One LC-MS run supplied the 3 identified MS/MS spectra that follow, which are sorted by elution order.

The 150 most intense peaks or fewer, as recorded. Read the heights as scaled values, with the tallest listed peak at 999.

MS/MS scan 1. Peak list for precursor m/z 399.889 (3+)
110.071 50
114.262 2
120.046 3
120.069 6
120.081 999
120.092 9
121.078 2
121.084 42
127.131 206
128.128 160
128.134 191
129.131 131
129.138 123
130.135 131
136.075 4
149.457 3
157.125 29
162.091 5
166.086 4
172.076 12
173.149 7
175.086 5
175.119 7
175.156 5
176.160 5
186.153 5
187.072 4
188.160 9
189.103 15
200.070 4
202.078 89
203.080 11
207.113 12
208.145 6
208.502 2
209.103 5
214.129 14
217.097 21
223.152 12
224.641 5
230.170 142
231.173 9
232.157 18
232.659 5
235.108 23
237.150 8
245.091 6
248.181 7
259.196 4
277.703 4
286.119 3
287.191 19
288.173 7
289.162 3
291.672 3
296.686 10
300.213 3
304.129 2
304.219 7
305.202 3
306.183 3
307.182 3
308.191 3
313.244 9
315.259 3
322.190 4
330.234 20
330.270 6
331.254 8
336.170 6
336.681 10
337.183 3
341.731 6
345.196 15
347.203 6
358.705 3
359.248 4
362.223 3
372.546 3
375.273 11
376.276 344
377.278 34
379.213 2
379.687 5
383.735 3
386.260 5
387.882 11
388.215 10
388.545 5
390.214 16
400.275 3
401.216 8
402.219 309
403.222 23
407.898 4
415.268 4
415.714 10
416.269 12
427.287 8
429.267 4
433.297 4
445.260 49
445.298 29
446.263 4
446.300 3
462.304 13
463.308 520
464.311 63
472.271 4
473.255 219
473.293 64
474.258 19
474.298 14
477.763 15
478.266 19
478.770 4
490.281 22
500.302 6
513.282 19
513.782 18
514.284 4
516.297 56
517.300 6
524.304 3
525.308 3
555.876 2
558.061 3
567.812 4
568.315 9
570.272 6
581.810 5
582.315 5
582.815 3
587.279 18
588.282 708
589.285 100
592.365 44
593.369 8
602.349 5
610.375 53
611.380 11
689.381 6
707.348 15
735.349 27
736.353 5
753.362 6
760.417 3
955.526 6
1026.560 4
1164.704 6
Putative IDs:
1. [+229.1629]-GDADFSK[+229.1629], strong, 85%
Mods: a TMT 6/10/11-plex tag on the N-terminus and a TMT 6/10/11-plex tag on K7
Calculated mass: 1196.6443 Da
Measured neutral mass: 1196.645 Da
Labelled peaks: Imm-F at 120.08, Imm-F M+1 at 121.08, tag reporter at 127.13, tag reporter at 128.13, tag reporter at 128.13, tag reporter at 129.13, tag reporter at 129.14, tag reporter at 130.14, internal-DA at 187.07, internal-FS-CO at 207.11, internal-FS-H2O at 217.10, y2-H2O++ at 223.15, intact tag at 230.17, intact tag M+1 at 231.17, y2++ at 232.16, y2++ M+1 at 232.66, internal-FS at 235.11, a1 at 259.20, b1 at 287.19, y3-H2O++ at 296.69, y1-NH3 at 359.25, y1 at 376.28, y1 M+1 at 377.28, y5-NH3++ at 390.21, b2 at 402.22, b2 M+1 at 403.22, a3 at 445.26, y2-H2O at 445.30, a3 M+1 at 446.26, y2-H2O M+1 at 446.30, y2 at 463.31, y2 M+1 at 464.31, b3 at 473.26, b3 M+1 at 474.26, b4-H2O at 570.27, b4 at 588.28, b4 M+1 at 589.29, y3-H2O at 592.37, y3-H2O M+1 at 593.37, y3 at 610.38, y3 M+1 at 611.38, b5 at 735.35, b5 M+1 at 736.35

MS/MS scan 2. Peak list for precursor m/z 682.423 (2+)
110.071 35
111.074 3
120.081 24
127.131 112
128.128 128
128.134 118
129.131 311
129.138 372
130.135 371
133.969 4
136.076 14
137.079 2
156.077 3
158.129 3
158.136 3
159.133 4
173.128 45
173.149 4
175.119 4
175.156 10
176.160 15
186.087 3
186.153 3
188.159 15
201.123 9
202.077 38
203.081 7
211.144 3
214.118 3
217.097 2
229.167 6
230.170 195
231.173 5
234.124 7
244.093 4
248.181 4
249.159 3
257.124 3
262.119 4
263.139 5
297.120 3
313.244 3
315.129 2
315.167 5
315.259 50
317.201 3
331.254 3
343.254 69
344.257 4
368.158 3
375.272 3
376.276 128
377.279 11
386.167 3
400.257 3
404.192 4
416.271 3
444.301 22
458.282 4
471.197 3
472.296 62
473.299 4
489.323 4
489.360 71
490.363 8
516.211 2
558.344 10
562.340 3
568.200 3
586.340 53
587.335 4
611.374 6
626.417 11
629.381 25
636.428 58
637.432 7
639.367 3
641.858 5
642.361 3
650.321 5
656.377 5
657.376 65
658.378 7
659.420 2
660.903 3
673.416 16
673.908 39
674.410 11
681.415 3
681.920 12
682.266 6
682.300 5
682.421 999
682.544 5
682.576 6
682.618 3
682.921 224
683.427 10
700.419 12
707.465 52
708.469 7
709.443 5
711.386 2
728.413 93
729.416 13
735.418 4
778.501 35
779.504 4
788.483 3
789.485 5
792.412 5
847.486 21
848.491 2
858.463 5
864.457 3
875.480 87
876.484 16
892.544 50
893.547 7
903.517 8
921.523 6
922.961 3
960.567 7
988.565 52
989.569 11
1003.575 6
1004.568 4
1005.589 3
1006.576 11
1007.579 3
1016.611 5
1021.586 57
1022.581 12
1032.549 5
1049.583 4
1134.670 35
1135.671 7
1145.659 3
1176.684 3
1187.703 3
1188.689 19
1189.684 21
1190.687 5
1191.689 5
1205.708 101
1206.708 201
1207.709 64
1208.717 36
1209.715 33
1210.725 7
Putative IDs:
1. [+229.1629]-LENAAFIK[+229.1629], strong, 95%
Mods: a TMT 6/10/11-plex tag on the N-terminus and a TMT 6/10/11-plex tag on K8
Calculated mass: 1362.8277 Da
Measured neutral mass: 1362.831 Da
Labelled peaks: Imm-F at 120.08, tag reporter at 127.13, tag reporter at 128.13, tag reporter at 128.13, tag reporter at 129.13, tag reporter at 129.14, tag reporter at 130.14, internal-NA at 186.09, intact tag at 230.17, intact tag M+1 at 231.17, internal-EN at 244.09, internal-NAA at 257.12, internal-ENA-H2O at 297.12, internal-ENA at 315.13, a1 at 315.26, b1 at 343.25, b1 M+1 at 344.26, y1 at 376.28, y1 M+1 at 377.28, internal-ENAA at 386.17, internal-NAAF at 404.19, a2 at 444.30, b2 at 472.30, b2 M+1 at 473.30, y2 at 489.36, y2 M+1 at 490.36, a3 at 558.34, b3 at 586.34, a4 at 629.38, y3 at 636.43, y3 M+1 at 637.43, b4-H2O at 639.37, b4 at 657.38, b4 M+1 at 658.38, parent-H2O++ at 673.42, parent-NH3++ at 673.91, parent-NH3++ M+1 at 674.41, parent++ at 682.42, a5 at 700.42, y4 at 707.47, y4 M+1 at 708.47, b5-NH3 at 711.39, b5 at 728.41, b5 M+1 at 729.42, y5 at 778.50, y5 M+1 at 779.50, a6 at 847.49, a6 M+1 at 848.49, b6-NH3 at 858.46, b6 at 875.48, b6 M+1 at 876.48, y6 at 892.54, y6 M+1 at 893.55, a7 at 960.57, b7 at 988.57, b7 M+1 at 989.57, y7-H2O at 1003.58, y7 at 1021.59, y7 M+1 at 1022.58

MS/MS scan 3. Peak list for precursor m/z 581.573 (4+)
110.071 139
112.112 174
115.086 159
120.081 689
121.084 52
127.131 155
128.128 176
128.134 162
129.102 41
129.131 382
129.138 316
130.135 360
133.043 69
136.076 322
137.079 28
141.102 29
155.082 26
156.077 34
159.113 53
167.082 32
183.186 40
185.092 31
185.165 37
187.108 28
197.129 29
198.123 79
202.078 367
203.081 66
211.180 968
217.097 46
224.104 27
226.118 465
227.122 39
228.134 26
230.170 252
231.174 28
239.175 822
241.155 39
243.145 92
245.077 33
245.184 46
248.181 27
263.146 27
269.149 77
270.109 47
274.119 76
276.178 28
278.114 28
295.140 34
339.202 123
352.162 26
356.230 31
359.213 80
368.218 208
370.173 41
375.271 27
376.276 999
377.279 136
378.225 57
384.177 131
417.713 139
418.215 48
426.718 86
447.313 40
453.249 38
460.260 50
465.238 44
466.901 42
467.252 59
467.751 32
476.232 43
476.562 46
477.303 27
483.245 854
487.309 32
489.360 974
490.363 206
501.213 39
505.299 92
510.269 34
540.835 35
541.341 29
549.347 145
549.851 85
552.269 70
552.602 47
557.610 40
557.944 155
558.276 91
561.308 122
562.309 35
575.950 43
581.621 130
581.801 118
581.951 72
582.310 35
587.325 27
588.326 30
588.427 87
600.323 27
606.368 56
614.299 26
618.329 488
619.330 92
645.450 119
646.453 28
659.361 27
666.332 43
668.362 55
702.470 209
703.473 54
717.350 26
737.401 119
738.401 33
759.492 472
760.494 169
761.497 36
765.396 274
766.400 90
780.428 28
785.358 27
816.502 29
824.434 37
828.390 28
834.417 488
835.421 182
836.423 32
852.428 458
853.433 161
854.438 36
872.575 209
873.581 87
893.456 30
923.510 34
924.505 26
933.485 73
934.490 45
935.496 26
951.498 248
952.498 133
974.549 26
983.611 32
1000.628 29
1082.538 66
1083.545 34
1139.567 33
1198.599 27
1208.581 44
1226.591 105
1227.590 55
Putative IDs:
1. [+229.1629]-ETTGFSVMGSPQLGGGVIK[+229.1629], very strong, 99%
Mods: a TMT 6/10/11-plex tag on the N-terminus and a TMT 6/10/11-plex tag on K19
Calculated mass: 2322.2659 Da
Measured neutral mass: 2322.263 Da
Labelled peaks: Imm-F at 120.08, Imm-F M+1 at 121.08, tag reporter at 127.13, tag reporter at 128.13, tag reporter at 128.13, tag reporter at 129.13, tag reporter at 129.14, tag reporter at 130.14, internal-SV-CO at 159.11, internal-SP-H2O at 167.08, internal-SP at 185.09, internal-SV at 187.11, internal-PQ-CO at 198.12, internal-PQ at 226.12, internal-PQ M+1 at 227.12, internal-LGG at 228.13, intact tag at 230.17, intact tag M+1 at 231.17, y2++ at 245.18, internal-PQL at 339.20, b1 at 359.21, internal-GSPQ at 370.17, y1 at 376.28, y1 M+1 at 377.28, b2 at 460.26, y2 at 489.36, y2 M+1 at 490.36, internal-PQLGGG at 510.27, y9-NH3++ at 540.84, y9-NH3++ M+1 at 541.34, y9++ at 549.35, y9++ M+1 at 549.85, b3 at 561.31, b3 M+1 at 562.31, y3 at 588.43, b4-H2O at 600.32, b4 at 618.33, b4 M+1 at 619.33, y4 at 645.45, y4 M+1 at 646.45, y5 at 702.47, y5 M+1 at 703.47, a5 at 737.40, a5 M+1 at 738.40, y6 at 759.49, y6 M+1 at 760.49, y6 M+2 at 761.50, b5 at 765.40, b5 M+1 at 766.40, a6 at 824.43, b6-H2O at 834.42, b6-H2O M+1 at 835.42, b6-H2O M+2 at 836.42, b6 at 852.43, b6 M+1 at 853.43, b6 M+2 at 854.44, y7 at 872.58, y7 M+1 at 873.58, y17-H2O++ at 923.51, b7-H2O at 933.49, b7-H2O M+1 at 934.49, b7-H2O M+2 at 935.50, b7 at 951.50, b7 M+1 at 952.50, y8-NH3 at 983.61, y8 at 1000.63, b8 at 1082.54, b8 M+1 at 1083.55, b9 at 1139.57, a10 at 1198.60, b10-H2O at 1208.58, b10 at 1226.59, b10 M+1 at 1227.59

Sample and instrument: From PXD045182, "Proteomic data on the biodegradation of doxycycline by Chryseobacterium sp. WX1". Organism: Chryseobacterium sp. P567. Cells lysed in 8 M urea/1% SDS with sonication, BCA quantified, reduced, alkylated, digested; peptides TMT-labelled, pooled, fractionated by high-pH C18 UPLC; fractions analysed on Orbitrap Exploris 480. Sample details: strain: WX1; material: cells; time: 24 h; medium: doxycycline degradation medium. Peptides were generated by digestion with trypsin. The peptide ions were fragmented by HCD; the mass spectrometer was Orbitrap Exploris 480.